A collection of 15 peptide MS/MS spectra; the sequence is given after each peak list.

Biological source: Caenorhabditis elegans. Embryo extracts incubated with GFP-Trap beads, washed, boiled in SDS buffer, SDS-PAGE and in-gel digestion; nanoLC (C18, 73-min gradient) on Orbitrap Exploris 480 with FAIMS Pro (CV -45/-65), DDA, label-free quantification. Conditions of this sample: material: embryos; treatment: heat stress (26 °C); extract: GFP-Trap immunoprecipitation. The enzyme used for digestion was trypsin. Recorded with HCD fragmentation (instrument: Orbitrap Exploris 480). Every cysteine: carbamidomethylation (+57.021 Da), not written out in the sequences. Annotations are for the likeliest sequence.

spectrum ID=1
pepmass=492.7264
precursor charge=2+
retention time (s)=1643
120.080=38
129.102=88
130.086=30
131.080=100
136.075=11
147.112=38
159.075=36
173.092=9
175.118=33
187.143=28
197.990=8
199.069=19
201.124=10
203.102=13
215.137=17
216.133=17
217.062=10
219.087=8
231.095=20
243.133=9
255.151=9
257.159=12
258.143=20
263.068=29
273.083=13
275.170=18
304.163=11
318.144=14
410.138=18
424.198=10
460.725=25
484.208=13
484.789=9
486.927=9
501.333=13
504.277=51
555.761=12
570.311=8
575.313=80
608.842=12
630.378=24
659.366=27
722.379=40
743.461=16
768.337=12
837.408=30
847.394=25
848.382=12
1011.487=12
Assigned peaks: 175.118 [y1]; 304.163 [y2]; 504.277 [y4]; 575.313 [y5]; 722.379 [y6]; 837.408 [y7]; 263.068 [b2]; 410.138 [b3]; 199.069 [b2-CH4SO]; 460.725 [precursor-CH4SO²⁺]; 484.208 [precursor-NH3²⁺]; 120.080 [immonium F]
Match: M(+15.99)DFASLER (99%)
PTMs: oxidation on M1
Molecular formula: C41H65N11O15S
Precursor mass error: +0.0 ppm
From protein: Beta-Casp domain-containing protein (ints-9, Q95ZM2)
Species: Caenorhabditis elegans

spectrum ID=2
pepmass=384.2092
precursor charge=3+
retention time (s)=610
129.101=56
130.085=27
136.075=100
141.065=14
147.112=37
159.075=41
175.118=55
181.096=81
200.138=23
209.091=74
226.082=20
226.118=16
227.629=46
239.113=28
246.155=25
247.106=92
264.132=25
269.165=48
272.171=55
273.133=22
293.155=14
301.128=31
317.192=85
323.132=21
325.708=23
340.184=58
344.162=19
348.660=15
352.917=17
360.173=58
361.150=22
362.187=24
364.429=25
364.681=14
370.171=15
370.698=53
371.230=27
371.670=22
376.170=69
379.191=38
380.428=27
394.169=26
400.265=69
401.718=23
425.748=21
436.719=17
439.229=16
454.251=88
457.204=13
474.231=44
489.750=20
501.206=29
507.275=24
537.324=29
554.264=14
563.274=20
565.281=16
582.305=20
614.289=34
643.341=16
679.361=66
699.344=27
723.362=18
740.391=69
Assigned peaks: 175.118 [y1]; 272.171 [y2]; 400.265 [y3]; 537.324 [y4]; 269.165 [y4²⁺]; 325.708 [y5²⁺]; 425.748 [y7²⁺]; 507.275 [y8²⁺]; 301.128 [b2]; 501.206 [b4]; 614.289 [b5]; 317.192 [y5-NH3²⁺]; 273.133 [a2]; 136.075 [immonium Y]
Match: HYAELHKPR (99%)
PTMs: none
Molecular formula: C52H79N17O13
Precursor mass error: +1.3 ppm
From protein: Protein espinas (lim-9, A0A0K3AQM0)
Species: Caenorhabditis elegans

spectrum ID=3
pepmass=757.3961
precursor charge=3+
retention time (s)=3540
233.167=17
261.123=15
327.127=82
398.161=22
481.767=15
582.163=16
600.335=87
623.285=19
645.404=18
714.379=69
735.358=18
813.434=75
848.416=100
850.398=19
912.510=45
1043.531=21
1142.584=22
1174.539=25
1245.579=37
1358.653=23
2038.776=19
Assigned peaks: 600.335 [y5]; 714.379 [y6]; 813.434 [y7]; 912.510 [y8]; 261.123 [b2]; 848.416 [b7]; 1174.539 [b10]; 1245.579 [b11]; 1358.653 [b12]; 327.127 [int. PND]
Match: YPPETFLPNDALVVNPLNEK (90%)
PTMs: none
Molecular formula: C105H160N24O32
Precursor mass error: +1.5 ppm
From protein: Structural maintenance of chromosomes protein 1 (him-1, O01789)
Species: Caenorhabditis elegans

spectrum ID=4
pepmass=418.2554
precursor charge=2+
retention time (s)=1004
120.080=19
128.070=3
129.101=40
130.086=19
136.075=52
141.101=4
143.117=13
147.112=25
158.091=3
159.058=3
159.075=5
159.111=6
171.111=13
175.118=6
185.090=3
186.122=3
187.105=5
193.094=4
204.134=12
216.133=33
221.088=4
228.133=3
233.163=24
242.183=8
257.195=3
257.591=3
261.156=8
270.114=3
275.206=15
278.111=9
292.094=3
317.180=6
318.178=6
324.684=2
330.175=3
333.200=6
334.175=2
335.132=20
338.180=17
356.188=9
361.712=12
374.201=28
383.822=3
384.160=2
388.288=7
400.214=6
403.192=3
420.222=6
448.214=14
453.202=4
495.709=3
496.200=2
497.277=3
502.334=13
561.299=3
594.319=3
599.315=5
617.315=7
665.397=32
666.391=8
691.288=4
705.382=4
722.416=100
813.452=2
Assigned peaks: 147.112 [y1]; 275.206 [y2]; 388.288 [y3]; 502.334 [y4]; 665.397 [y5]; 333.200 [y5²⁺]; 722.416 [y6]; 361.712 [y6²⁺]; 171.111 [b2]; 334.175 [b3]; 448.214 [b4]; 561.299 [b5]; 129.101 [y1-H2O]; 130.086 [y1-NH3]; 257.195 [y2-H2O]; 324.684 [y5-NH3²⁺]; 705.382 [y6-NH3]; 143.117 [a2]; 420.222 [a4]; 228.133 [int. NL]; 242.183 [int. LK]; 278.111 [int. YN]; 335.132 [int. GYN]; 136.075 [immonium Y]
Match: LGYNLKK (99%)
PTMs: none
Molecular formula: C39H66N10O10
Precursor mass error: -0.1 ppm
From protein: RNA polymerase II-associated factor 1 homolog (pafo-1, P90783)
Species: Caenorhabditis elegans

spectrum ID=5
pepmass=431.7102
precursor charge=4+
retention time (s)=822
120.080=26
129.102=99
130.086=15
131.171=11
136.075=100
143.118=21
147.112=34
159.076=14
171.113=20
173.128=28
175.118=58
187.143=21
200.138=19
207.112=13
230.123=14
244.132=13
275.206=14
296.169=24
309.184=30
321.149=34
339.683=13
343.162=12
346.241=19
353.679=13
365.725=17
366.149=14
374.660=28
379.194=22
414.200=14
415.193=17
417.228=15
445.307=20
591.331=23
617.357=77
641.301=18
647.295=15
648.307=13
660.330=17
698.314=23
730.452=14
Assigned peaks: 147.112 [y1]; 275.206 [y2]; 346.241 [y3]; 445.307 [y4]; 617.357 [y6]; 309.184 [y6²⁺]; 730.452 [y7]; 365.725 [y7²⁺]; 129.102 [y1-H2O]; 130.086 [y1-NH3]; 343.162 [int. GDVA]
Match: NSM(+15.99)KEDGDTLGDVAKK (90%)
PTMs: oxidation on M3
Molecular formula: C69H118N20O29S
Precursor mass error: +1.3 ppm
From protein: FACT complex subunit ssrp1-B (hmg-3, O01683)
Species: Caenorhabditis elegans

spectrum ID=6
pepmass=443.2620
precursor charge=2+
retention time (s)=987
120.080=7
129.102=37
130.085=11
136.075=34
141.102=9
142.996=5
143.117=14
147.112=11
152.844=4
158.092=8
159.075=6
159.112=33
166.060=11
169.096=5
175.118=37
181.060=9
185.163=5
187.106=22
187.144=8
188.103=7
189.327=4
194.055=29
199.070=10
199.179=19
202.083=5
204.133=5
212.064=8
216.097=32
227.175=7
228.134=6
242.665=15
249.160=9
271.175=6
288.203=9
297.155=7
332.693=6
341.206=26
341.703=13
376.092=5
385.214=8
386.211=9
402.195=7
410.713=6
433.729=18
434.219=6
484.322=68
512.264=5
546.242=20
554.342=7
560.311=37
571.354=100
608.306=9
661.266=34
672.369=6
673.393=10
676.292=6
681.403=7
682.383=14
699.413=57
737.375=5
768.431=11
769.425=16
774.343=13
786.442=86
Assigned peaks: 175.118 [y1]; 288.203 [y2]; 484.322 [y4]; 242.665 [y4²⁺]; 571.354 [y5]; 699.413 [y6]; 786.442 [y7]; 187.106 [b2]; 402.195 [b4]; 158.092 [y1-NH3]; 271.175 [y2-NH3]; 681.403 [y6-H2O]; 682.383 [y6-NH3]; 341.206 [y6-H2O²⁺]; 768.431 [y7-H2O]; 769.425 [y7-NH3]; 385.214 [y7-NH3²⁺]; 169.096 [b2-H2O]; 297.155 [b3-H2O]; 159.112 [a2]; 188.103 [int. SQ-CO]; 216.097 [int. SQ]
Match: VSQSPVIR (99%)
PTMs: none
Molecular formula: C38H68N12O12
Precursor mass error: +1.7 ppm
From protein: Protein pad-1 (pad-1, Q9XW10)
Species: Caenorhabditis elegans

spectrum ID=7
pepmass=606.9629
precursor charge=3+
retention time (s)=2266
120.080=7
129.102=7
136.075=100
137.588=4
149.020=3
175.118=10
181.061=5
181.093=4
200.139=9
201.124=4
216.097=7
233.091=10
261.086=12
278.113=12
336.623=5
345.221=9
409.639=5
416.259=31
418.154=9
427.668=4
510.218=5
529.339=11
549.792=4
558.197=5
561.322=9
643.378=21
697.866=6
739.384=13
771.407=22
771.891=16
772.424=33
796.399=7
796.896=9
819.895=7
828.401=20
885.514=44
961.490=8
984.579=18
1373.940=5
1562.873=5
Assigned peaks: 175.118 [y1]; 345.221 [y3]; 416.259 [y4]; 529.339 [y5]; 643.378 [y6]; 772.424 [y7]; 885.514 [y8]; 984.579 [y9]; 561.322 [y10²⁺]; 697.866 [y13²⁺]; 828.401 [y15²⁺]; 278.113 [b2]; 418.154 [b7²⁺]; 819.895 [y15-NH3²⁺]; 261.086 [b2-NH3]; 409.639 [b7-NH3²⁺]; 136.075 [immonium Y]
Match: YNM(+15.99)DSAHVLENIAVAR (99%)
PTMs: oxidation on M3
Molecular formula: C77H123N23O26S
Precursor mass error: -3.4 ppm
From protein: DNA repair protein RAD51 homolog (rad-51, Q95Q25)
Species: Caenorhabditis elegans

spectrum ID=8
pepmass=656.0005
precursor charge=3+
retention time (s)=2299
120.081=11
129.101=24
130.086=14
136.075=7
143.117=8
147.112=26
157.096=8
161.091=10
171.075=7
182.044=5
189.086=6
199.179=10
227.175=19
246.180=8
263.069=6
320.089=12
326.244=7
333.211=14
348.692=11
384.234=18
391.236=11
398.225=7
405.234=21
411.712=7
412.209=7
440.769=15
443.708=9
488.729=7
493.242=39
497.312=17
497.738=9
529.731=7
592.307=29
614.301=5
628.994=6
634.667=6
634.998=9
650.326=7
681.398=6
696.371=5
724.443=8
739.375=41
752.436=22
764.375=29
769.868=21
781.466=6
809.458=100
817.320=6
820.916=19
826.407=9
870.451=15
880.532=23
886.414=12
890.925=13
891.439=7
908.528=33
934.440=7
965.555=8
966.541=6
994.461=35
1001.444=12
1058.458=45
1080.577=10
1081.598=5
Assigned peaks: 147.112 [y1]; 246.180 [y2]; 333.211 [y3]; 493.242 [y4]; 592.307 [y5]; 739.375 [y6]; 886.414 [y7]; 443.708 [y7²⁺]; 1001.444 [y8]; 1058.458 [y9]; 529.731 [y9²⁺]; 384.234 [b3]; 497.312 [b4]; 681.398 [b6]; 752.436 [b7]; 809.458 [b8]; 405.234 [b8²⁺]; 908.528 [b9]; 965.555 [b10]; 1080.577 [b11]; 614.301 [b12²⁺]; 129.101 [y1-H2O]; 130.086 [y1-NH3]; 411.712 [y7-CH4SO²⁺]; 994.461 [y9-CH4SO]; 724.443 [a7]; 781.466 [a8]; 880.532 [a9]; 634.667 [precursor-CH4SO³⁺]; 650.326 [precursor-NH3³⁺]; 157.096 [int. GV]; 263.069 [int. DM(+15.99)]; 320.089 [int. GDM(+15.99)]; 120.081 [immonium F]; 634.998 [precursor-CH4SO³⁺+i]
Match: LNRLPSAGVGDM(+15.99)FVCSVK (99%)
PTMs: oxidation on M12
Molecular formula: C84H140N24O26S2
Precursor mass error: -0.8 ppm
From protein: Large ribosomal subunit protein uL14 (rpl-23, P48158)
Species: Caenorhabditis elegans

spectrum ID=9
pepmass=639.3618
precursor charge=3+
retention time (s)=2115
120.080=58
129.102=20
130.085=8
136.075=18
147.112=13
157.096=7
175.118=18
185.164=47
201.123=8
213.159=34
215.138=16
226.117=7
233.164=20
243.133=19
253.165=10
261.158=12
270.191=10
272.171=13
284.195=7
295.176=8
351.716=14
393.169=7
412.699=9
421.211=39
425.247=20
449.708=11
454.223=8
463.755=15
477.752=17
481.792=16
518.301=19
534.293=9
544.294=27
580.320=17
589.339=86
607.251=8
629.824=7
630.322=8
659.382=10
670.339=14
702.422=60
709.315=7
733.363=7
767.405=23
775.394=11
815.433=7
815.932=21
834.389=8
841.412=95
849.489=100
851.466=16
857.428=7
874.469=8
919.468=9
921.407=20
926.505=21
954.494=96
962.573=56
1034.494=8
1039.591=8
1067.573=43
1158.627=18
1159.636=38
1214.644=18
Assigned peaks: 175.118 [y1]; 518.301 [y4]; 589.339 [y5]; 295.176 [y5²⁺]; 702.422 [y6]; 351.716 [y6²⁺]; 849.489 [y7]; 425.247 [y7²⁺]; 962.573 [y8]; 481.792 [y8²⁺]; 270.191 [b2]; 841.412 [b8]; 421.211 [b8²⁺]; 954.494 [b9]; 477.752 [b9²⁺]; 1067.573 [b10]; 534.293 [b10²⁺]; 1214.644 [b11]; 815.433 [y15-NH3²⁺]; 253.165 [b2-NH3]; 412.699 [b8-NH3²⁺]; 926.505 [a9]; 1039.591 [a10]; 233.164 [int. IF-CO]; 261.158 [int. IF]; 284.195 [int. GII]; 120.080 [immonium F]
Match: IRPTSDNGIIFIATNKR (99%)
PTMs: none
Molecular formula: C84H142N26O25
Precursor mass error: -0.2 ppm

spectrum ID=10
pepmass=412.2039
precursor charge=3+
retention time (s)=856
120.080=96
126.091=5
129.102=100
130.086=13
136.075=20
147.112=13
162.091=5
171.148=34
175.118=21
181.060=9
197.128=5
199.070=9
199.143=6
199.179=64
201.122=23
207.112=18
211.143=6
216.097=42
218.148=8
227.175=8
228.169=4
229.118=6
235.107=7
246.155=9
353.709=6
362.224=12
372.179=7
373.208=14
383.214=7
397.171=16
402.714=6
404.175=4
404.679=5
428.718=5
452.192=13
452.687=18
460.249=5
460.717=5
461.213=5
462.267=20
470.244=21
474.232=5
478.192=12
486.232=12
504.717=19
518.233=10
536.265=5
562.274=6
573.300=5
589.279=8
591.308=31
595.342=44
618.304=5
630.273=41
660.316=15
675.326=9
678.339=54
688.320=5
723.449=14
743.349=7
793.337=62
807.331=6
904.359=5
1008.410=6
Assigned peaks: 175.118 [y1]; 246.155 [y2]; 383.214 [y3]; 470.244 [y4]; 630.273 [y5]; 793.337 [y6]; 397.171 [y6²⁺]; 504.717 [y8²⁺]; 227.175 [b2]; 452.192 [y7-H2O²⁺]; 452.687 [y7-NH3²⁺]; 199.179 [a2]; 136.075 [immonium Y]
Match: LISQYCSHAR (99%)
PTMs: only the fixed ones
Molecular formula: C52H83N17O16S
Precursor mass error: -2.1 ppm
From protein: TOG domain-containing protein (gcn-1, B3CJ34)
Species: Caenorhabditis elegans

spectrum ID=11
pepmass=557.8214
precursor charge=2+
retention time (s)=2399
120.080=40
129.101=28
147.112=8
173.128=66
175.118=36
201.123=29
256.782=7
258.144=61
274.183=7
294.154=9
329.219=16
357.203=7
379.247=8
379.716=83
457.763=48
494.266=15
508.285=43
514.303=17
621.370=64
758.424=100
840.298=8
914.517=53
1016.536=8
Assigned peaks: 175.118 [y1]; 274.183 [y2]; 508.285 [y4]; 621.370 [y5]; 758.424 [y6]; 379.716 [y6²⁺]; 914.517 [y8]; 457.763 [y8²⁺]; 514.303 [y9²⁺]; 201.123 [b2]; 258.144 [b3]; 494.266 [b5]; 173.128 [a2]; 294.154 [int. GVH]; 120.080 [immonium F]
Match: SLGVHLSFVR (99%)
PTMs: none
Molecular formula: C51H83N15O13
Precursor mass error: -1.1 ppm
From protein: ADP-ribosylation factor GTPase-activating protein 1 (CELE_K02B12.7, P90904)
Species: Caenorhabditis elegans

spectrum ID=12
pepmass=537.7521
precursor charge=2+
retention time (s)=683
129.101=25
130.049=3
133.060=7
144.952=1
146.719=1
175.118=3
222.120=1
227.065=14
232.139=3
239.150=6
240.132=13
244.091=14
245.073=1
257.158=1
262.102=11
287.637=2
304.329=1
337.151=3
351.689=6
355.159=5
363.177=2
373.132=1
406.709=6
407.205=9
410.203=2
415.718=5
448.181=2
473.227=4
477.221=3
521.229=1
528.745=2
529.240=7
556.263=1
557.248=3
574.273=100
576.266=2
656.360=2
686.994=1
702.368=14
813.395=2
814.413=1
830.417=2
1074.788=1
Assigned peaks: 175.118 [y1]; 232.139 [y2]; 363.177 [y3]; 477.221 [y4]; 574.273 [y5]; 287.637 [y5²⁺]; 702.368 [y6]; 351.689 [y6²⁺]; 830.417 [y7]; 415.718 [y7²⁺]; 473.227 [y8²⁺]; 130.049 [b1]; 245.073 [b2]; 373.132 [b3]; 557.248 [y5-NH3]; 813.395 [y7-NH3]; 407.205 [y7-NH3²⁺]; 227.065 [b2-H2O]; 528.745 [precursor-H2O²⁺]; 529.240 [precursor-NH3²⁺]; 244.091 [int. DQ]; 257.158 [int. QK]
Match: (+42.01)-SDQKPNMGR (99%)
PTMs: acetylation on the N-terminus
Molecular formula: C42H71N15O16S
Precursor mass error: -2.6 ppm
From protein: Nuclear Pore complex Protein (npp-9, Q86G90)
Species: Caenorhabditis elegans

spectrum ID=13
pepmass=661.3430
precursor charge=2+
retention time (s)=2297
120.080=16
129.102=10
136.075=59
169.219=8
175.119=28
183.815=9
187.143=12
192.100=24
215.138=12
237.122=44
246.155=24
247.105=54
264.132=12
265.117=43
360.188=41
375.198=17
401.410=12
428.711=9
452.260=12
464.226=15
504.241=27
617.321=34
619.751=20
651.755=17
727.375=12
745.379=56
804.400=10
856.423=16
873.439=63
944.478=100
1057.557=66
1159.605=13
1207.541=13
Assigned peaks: 175.119 [y1]; 246.155 [y2]; 375.198 [y3]; 504.241 [y4]; 617.321 [y5]; 745.379 [y6]; 873.439 [y7]; 944.478 [y8]; 1057.557 [y9]; 265.117 [b2]; 727.375 [y6-H2O]; 856.423 [y7-NH3]; 428.711 [y7-NH3²⁺]; 464.226 [y8-NH3²⁺]; 247.105 [b2-H2O]; 360.188 [b3-H2O]; 237.122 [a2]; 187.143 [int. TL-CO]; 215.138 [int. TL]; 136.075 [immonium Y]
Match: YTLAQQLEEAR (99%)
PTMs: none
Molecular formula: C57H92N16O20
Precursor mass error: +3.1 ppm
From protein: Paramyosin (unc-15, P10567)
Species: Caenorhabditis elegans

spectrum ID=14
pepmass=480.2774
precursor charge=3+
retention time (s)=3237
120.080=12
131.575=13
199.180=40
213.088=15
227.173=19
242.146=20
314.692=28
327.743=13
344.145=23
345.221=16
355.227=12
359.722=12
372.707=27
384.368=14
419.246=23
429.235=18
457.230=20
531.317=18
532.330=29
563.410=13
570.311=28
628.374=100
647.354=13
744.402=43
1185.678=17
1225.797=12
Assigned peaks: 345.221 [y3]; 531.317 [y5]; 628.374 [y6]; 314.692 [y6²⁺]; 227.173 [b2]; 570.311 [b5]; 199.180 [a2]; 242.146 [int. LQ]; 344.145 [int. LDD]
Match: LLLDDLQPSVGLR (90%)
PTMs: none
Molecular formula: C64H111N17O20
Precursor mass error: -6.1 ppm
From protein: ABC transporter domain-containing protein (abcf-3, Q20306)
Species: Caenorhabditis elegans

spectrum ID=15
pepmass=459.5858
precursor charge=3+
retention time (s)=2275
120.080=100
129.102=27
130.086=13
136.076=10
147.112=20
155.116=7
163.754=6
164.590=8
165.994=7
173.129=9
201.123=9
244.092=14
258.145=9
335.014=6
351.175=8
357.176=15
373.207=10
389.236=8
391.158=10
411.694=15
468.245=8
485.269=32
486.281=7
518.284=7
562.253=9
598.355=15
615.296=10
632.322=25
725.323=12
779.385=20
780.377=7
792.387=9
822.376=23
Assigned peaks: 147.112 [y1]; 389.236 [y3]; 518.284 [y4]; 632.322 [y5]; 779.385 [y6]; 485.269 [b4]; 598.355 [b5]; 129.102 [y1-H2O]; 130.086 [y1-NH3]; 258.145 [y2-H2O]; 615.296 [y5-NH3]; 468.245 [b4-NH3]; 244.092 [int. NE]; 357.176 [int. INE]; 391.158 [int. FNE]; 120.080 [immonium F]
Match: KINELFNEIEK (99%)
PTMs: none
Molecular formula: C62H101N15O20
Precursor mass error: +0.6 ppm
From protein: Nuclear Pore complex Protein (npp-3, Q21436)
Species: Caenorhabditis elegans